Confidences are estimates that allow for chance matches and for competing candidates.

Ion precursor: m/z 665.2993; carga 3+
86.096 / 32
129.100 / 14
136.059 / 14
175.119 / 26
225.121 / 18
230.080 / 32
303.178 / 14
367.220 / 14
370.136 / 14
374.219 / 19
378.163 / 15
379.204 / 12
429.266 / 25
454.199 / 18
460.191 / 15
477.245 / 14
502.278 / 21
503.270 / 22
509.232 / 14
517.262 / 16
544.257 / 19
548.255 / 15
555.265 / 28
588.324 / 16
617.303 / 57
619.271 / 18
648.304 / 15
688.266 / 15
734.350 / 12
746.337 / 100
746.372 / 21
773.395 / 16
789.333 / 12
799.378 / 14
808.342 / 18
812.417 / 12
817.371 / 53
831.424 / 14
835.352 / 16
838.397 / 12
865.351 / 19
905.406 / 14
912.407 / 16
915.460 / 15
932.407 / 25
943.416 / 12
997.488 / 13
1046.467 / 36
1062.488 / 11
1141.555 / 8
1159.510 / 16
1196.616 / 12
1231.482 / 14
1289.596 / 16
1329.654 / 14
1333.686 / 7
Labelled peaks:
L/I immonium 86.10
y1 175.12
b2-H2O 225.12
internal-ND 230.08
y2 303.18
y3 374.22
b5-H2O 454.20
y4 502.28
y5 617.30
b6 619.27
y6 746.34
y7-H2O 799.38
y7 817.37
b8 835.35
y8 932.41
y9 1046.47
b10 1062.49
b11-H2O 1159.51
Rank 1: EIGN(deam)GFSELNDAEDQAQR - 90%
Modifications: deamidation on N4
Elemental formula: C81H124N24O35
Calculated monoisotopic mass: 1992.8661 Da
Precursor error: +5.0 ppm
Explained intensity: 48%
Protein: Lysine--tRNA ligase (lysS, Q8XD57)
Protein positions: 422-439
Organism: Escherichia coli
Measured neutral mass: 1992.876 Da

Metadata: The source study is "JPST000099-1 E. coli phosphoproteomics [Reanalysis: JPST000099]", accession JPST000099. The specimen is from Escherichia coli. Sample details: extract: phosphopeptide enrichment. The digest was prepared with trypsin. For these measurements the instrument was TripleTOF 5600.